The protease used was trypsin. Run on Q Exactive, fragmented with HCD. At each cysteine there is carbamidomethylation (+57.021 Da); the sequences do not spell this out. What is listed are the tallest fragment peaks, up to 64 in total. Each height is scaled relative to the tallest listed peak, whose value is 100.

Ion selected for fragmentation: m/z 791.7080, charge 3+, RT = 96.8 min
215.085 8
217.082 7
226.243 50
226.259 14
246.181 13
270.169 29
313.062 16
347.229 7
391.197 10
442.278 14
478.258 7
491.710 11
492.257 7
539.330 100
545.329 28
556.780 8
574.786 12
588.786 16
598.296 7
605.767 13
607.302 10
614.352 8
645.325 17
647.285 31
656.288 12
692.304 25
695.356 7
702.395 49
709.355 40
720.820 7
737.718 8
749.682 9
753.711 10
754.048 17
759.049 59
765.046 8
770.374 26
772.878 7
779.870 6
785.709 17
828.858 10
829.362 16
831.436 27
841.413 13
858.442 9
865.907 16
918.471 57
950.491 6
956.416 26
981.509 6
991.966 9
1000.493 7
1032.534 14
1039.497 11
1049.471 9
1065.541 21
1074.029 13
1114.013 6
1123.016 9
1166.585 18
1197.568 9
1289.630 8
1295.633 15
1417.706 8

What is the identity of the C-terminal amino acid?
Lysine, written K.

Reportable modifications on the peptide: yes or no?
Yep: oxidation on M13 and phosphorylation on S14.

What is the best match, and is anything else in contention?
KFDWDHPLHLQPM[Oxidation]S[Phospho]PTTVK
Confidence: 0.99

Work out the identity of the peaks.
[(246.181, "y2"), (347.229, "y3"), (545.329, "y5"), (956.416, "y8"), (1197.568, "y10"), (772.878, "y13^2"), (841.413, "y14^2"), (991.966, "y16^2"), (1049.471, "y17^2"), (1123.016, "y18^2"), (391.197, "b3"), (692.304, "b5"), (829.362, "b6"), (1039.497, "b8"), (588.786, "b9^2"), (1289.630, "b10"), (645.325, "b10^2"), (1417.706, "b11"), (709.355, "b11^2"), (1114.013, "b18^2"), (614.352, "y6-98"), (858.442, "y8-98"), (1000.493, "y17-98^2"), (1074.029, "y18-98^2"), (865.907, "b14-98^2"), (759.049, "prec-98^3"), (770.374, "prec-64^3"), (785.709, "prec-18^3")]